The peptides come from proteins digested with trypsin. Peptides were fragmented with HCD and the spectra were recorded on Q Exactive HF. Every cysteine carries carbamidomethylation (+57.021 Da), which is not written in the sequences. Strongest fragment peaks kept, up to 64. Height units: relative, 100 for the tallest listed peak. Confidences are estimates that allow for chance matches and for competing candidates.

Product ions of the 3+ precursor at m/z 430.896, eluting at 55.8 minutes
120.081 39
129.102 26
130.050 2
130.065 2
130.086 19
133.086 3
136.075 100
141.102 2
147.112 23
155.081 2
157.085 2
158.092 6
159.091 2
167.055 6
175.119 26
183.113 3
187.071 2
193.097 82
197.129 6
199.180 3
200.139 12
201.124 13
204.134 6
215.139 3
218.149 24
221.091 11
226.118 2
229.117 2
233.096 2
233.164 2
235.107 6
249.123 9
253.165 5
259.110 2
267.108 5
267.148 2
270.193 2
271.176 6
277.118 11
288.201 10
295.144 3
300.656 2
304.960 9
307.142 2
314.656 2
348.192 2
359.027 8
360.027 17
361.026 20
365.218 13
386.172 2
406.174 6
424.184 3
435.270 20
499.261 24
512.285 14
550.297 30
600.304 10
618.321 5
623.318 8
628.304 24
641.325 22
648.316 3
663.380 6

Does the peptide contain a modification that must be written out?
No, none to report.

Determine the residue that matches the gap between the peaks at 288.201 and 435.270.
Observed difference: 147.069. Matching residue: phenylalanine (F). Residue mass: 147.068.

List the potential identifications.
  IRNDELDFLR (0.99)

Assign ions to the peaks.
- y1, 175.119
- y2, 288.201
- y3, 435.270
- y4, 550.297
- y5, 663.380
- b2, 270.193
- b4, 499.261
- b5, 628.304
- b5^2, 314.656
- y1-NH3, 158.092
- y2-NH3, 271.176
- b2-NH3, 253.165
- a5, 600.304
- F immonium, 120.081

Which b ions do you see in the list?
b2, b4 and b5.